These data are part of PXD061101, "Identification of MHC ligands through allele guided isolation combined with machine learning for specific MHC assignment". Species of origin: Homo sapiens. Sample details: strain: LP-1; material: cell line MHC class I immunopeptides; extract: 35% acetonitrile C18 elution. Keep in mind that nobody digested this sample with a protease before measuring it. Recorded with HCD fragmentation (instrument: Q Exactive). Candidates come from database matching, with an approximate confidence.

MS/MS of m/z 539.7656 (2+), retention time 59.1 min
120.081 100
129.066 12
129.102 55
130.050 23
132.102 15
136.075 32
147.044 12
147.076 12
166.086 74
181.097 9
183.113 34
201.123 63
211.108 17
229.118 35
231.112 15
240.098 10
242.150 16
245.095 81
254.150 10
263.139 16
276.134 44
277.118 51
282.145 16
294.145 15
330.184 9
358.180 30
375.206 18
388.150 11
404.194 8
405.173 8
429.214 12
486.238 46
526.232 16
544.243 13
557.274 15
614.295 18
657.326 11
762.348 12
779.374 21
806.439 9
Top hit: EVAPM[Oxidation]LQQF (99%)
Chemical formula: C48H75N11O15S
Monoisotopic mass: 1077.5165 Da
Intensity explained: 69%
Backbone bonds with an ion: 6 of 8
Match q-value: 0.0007
Order not fixed by the main ion series: E1-V2, P4-M5
Explained peaks:
ion	m/z
y(1)	166.086
y(2)	294.145
y(6)	779.374
b(2)	229.118
b(5)	544.243
b(6)	657.326
y(2)-H2O	276.134
y(2)-NH3	277.118
y(3)-H2O	404.194
y(3)-NH3	405.173
y(6)-NH3	762.348
b(2)-H2O	211.108
b(3)-H2O	282.145
b(5)-H2O	526.232
a(2)	201.123
LQ internal	242.150
PM[Oxidation] internal	245.095
PM[Oxidation]L internal	358.180
APM[Oxidation]L internal	429.214
PM[Oxidation]LQ internal	486.238
PM[Oxidation]LQQ internal	614.295
immonium F	120.081